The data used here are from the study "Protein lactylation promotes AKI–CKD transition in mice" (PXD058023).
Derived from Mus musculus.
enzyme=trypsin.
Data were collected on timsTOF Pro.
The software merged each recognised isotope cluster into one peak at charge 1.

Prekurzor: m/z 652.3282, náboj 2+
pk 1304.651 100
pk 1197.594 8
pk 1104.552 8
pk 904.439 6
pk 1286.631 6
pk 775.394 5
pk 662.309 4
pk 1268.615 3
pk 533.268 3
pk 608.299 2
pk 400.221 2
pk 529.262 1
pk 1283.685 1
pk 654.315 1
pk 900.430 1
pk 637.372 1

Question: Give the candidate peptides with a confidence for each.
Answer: {"AQK(lac)ELEEQTR": "90%"}

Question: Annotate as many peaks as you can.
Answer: 400.221: b3; 529.262: b4; 533.268: y4; 608.299: y9-NH3++; 662.309: y5; 775.394: y6; 900.430: b7; 904.439: y7; 1104.552: y8

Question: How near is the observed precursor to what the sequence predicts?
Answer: m/z calculated: 652.3281. Resulting error: +0.2 ppm.

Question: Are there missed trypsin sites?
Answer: Zero missed sites.